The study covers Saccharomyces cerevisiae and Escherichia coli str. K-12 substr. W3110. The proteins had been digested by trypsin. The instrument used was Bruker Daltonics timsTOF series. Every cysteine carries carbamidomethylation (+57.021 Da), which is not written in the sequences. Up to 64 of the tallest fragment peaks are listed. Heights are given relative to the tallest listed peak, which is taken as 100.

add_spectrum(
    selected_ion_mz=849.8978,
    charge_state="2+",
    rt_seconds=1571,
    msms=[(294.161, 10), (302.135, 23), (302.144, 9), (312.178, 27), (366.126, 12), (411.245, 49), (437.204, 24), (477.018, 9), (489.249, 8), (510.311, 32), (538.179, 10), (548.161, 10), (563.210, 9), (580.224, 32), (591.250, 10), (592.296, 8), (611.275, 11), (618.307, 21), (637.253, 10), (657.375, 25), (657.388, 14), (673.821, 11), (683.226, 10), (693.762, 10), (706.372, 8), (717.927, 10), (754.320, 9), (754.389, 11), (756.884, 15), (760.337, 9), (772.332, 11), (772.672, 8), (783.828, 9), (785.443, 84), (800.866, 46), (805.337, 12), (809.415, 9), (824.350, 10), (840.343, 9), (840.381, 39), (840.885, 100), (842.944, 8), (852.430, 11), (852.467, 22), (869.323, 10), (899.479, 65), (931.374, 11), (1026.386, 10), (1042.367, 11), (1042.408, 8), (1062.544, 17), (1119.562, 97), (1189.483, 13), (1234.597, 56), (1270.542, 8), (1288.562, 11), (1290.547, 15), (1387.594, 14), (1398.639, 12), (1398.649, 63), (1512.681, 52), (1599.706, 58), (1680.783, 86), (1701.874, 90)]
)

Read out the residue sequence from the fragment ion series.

With m/z 849.8978 and charge 2+, the precursor has a neutral mass of 1697.781 Da.

y ions read from the C-terminal end; the starting point is water plus a proton (19.018):
y2 312.178: +293.160 = a gap that fits H + R (order open)
y3 411.245: +99.067 = V
y4 510.311: +99.066 = V
y5 657.388: +147.077 = F
y6 785.443: +128.055 = Q
y7 899.479: +114.036 = N
y8 1062.544: +163.065 = Y
y9 1119.562: +57.018 = G
y10 1234.597: +115.035 = D
y12 1512.681: +278.084 = a gap that fits D + Y, or M + M(+15.99) (order open)
y13 1599.706: +87.025 = S
Delta (MH+ - last y): 99.08 = V

Starting from a proton (1.007), the b series reads from the N-terminus:
b? 302.135: +301.128 = an open gap
b? 580.224: +278.089 = a gap that fits D + Y, or F + M, or M + M(+15.99) (order open)
b? 637.253: +57.029 = G
b? 1042.408: +405.155 = an open gap
b? 1189.483: +147.075 = F
b? 1288.562: +99.079 = V
Gap from the last b ion to MH+ - H2O: 392.22 = an open gap

From b 302.135, y 1512.681 and the neutral mass: 115.02 = D
From b 302.135, y 1234.597 and the neutral mass: 163.06 = Y

These singly charged ions give only part of the sequence: VSDYDGYNQFVV[293.160].

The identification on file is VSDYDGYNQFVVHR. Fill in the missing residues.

293.160: HR, 293.160 by calculation
Peptide mass: 1697.780 Da (calculated).

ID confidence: 0.99
Explained peaks: 302.135 b3 | 312.178 y2 | 366.126 int SDY | 411.245 y3 | 510.311 y4 | 580.224 b5 | 637.253 b6 | 657.388 y5 | 754.320 b13-NH3++ | 785.443 y6 | 840.885 prec-H2O++ | 899.479 y7 | 1042.408 b9 | 1062.544 y8 | 1119.562 y9 | 1189.483 b10 | 1234.597 y10 | 1270.542 b11-H2O | 1288.562 b11 | 1387.594 b12 | 1512.681 y12 | 1599.706 y13